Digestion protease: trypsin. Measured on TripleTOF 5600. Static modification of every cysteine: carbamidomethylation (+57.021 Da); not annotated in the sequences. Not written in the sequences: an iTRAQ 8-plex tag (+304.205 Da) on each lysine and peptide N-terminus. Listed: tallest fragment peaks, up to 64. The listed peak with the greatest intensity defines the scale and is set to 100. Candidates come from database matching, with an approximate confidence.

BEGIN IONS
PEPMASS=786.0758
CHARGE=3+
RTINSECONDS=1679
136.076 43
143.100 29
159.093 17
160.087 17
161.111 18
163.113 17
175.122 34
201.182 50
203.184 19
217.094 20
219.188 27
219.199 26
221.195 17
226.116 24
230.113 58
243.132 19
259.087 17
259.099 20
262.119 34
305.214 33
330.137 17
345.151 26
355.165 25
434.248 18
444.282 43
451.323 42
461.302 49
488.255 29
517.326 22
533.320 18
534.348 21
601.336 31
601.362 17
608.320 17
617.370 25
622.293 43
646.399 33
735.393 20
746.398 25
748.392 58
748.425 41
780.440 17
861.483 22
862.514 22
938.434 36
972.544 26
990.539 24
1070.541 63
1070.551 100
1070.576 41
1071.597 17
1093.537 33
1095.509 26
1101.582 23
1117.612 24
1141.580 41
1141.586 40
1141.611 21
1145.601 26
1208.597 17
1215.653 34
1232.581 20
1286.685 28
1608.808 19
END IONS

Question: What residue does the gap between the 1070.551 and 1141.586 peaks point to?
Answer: The interval measures 71.035 and matches alanine (A), residue mass 71.037.

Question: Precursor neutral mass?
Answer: From (m/z − 1.00728) × 3 we get 2355.206 Da.

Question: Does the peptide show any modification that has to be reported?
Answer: Yes. Mods: deamidation on N6.

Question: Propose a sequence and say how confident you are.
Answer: RPFYSN[Deamidated]APQEIFIQQGR (prob. 0.95)

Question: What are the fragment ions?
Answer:
imm(Y): 136.076
y1: 175.122
cleaved tag: 305.214
y4: 488.255
y5: 601.336
y10++: 608.320
b10++: 748.392
y6: 748.425
y7: 861.483
y8-H2O: 972.544
y8: 990.539
b6: 1070.551
y9-NH3: 1101.582
b7: 1141.586
y10: 1215.653
y11: 1286.685
b11: 1608.808